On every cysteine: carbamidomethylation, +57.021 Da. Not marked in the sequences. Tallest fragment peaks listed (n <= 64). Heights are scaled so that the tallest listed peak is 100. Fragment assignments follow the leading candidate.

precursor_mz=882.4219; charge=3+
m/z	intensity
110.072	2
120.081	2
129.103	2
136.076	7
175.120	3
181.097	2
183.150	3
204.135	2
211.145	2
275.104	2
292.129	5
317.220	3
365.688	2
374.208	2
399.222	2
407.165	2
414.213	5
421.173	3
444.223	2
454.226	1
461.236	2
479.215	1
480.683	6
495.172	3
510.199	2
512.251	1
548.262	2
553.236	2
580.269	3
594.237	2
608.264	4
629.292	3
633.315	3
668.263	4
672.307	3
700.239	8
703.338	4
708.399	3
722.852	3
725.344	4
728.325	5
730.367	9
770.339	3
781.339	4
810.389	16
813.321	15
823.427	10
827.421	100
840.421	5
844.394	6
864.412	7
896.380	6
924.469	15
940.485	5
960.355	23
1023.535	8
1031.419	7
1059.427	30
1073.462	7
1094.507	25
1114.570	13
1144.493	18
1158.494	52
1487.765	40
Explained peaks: y(1) 175.120; y(5) 633.315; y(6) 730.367; y(6)(2+) 365.688; y(7) 827.421; y(7)(2+) 414.213; y(10) 1114.570; y(13) 1487.765; b(6) 700.239; b(7) 813.321; b(7)(2+) 407.165; b(8) 960.355; b(8)(2+) 480.683; b(9) 1059.427; b(10) 1158.494; y(7)-17 810.389; internal PL-28 183.150; internal PL 211.145; internal PLY 374.208; imm H 110.072; imm Y 136.076
Match: HSECGELM(+15.99)VVPLYSSLPPAMQQR, 99%
Monoisotopic mass: 2644.2448 Da; Bonds covered: 10 of 22; Source protein: RNA helicase (BN1205_022010, B6KK38); Position in protein: 359-381; Species: Toxoplasma gondii; Neutral mass: 2644.244 Da
Probably mixed in: YQEYISAHEQDALAVTDYDILGK (3+), giving y(2) 204.135; b(2) 292.129; y(3) 317.220; b(3) 421.173; y(6) 708.399; y(7) 823.427; y(8) 924.469; y(9) 1023.535

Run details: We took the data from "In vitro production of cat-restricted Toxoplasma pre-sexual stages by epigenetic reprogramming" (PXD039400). Species in the dataset: Homo sapiens and Toxoplasma gondii RH. Conditions of this sample: strain: RH AP2XII-1 mAID / AP2XI-2 mAID; material: infected human foreskin fibroblast cells; genotype: AP2XII-1 and AP2XI-2 conditional double knockdown (auxin-inducible degron); treatment: indole-3-acetic acid (AP2 depletion); time: 48 h; medium: DMEM with 10% fetal bovine serum. Proteolytic enzyme: trypsin. Spectra were acquired on Q Exactive HF.